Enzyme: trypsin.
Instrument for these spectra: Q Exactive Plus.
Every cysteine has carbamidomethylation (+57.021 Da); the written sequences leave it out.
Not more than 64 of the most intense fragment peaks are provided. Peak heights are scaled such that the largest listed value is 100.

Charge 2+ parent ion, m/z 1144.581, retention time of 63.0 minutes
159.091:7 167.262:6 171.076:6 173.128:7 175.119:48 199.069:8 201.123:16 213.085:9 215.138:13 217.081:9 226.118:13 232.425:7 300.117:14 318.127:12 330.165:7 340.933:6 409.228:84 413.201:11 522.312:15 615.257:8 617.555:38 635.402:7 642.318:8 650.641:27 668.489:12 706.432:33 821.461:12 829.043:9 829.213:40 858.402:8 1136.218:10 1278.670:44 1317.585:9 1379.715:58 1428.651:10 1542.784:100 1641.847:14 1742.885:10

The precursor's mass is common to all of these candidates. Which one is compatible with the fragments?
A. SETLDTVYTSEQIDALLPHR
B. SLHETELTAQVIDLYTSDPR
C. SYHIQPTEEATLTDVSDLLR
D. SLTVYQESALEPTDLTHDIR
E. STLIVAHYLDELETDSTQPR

Which one? A, SETLDTVYTSEQIDALLPHR.

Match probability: 0.90
Fragment assignments: 1542.78 (y13), 409.23 (y3), 1379.72 (y12), 175.12 (y1), 1278.67 (y11), 706.43 (y6), 201.12 (internal TV), 522.31 (y4), 300.12 (b3-H2O), 1641.85 (y14), 215.14 (internal TL), 318.13 (b3), 821.46 (y7), 413.20 (b4-H2O), 1742.89 (y15), 217.08 (b2), 199.07 (b2-H2O), 330.17 (internal TLD), 635.40 (y5), 173.13 (internal TV-CO)